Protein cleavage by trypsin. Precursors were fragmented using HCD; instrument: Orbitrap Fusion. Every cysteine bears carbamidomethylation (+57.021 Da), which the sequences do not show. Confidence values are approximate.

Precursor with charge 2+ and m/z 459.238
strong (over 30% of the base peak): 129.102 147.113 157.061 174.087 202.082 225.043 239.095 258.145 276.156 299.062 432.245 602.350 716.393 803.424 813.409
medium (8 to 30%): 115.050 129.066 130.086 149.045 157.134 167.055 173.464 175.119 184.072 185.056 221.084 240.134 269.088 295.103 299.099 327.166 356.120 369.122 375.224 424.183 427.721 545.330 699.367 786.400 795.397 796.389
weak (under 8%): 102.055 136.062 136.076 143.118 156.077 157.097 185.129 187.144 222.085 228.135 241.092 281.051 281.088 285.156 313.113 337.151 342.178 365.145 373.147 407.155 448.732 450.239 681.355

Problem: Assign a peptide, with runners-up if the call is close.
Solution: NSNGIGVEK (confidence 99%)

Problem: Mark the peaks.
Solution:
- 432.245: y4
- 602.350: y6
- 716.393: y7
- 174.087: a2
- 202.082: b2
- 129.102: y1-H2O
- 147.113: y1
- 276.156: y2
- 803.424: y8
- 258.145: y2-H2O
- 130.086: y1-NH3
- 545.330: y5
- 375.224: y3
- 699.367: y7-NH3
- 185.056: b2-NH3
- 356.120: b4-NH3
- 786.400: y8-NH3
- 299.099: b3-NH3
- 184.072: b2-H2O
- 342.178: int NGIG
- 373.147: b4
- 285.156: int NGI
- 157.097: int GV
- 228.135: int GIG
- 102.055: Imm-E

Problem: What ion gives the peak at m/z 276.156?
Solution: m/z 276.156: y2, the last 2 residues (EK), charge 1+.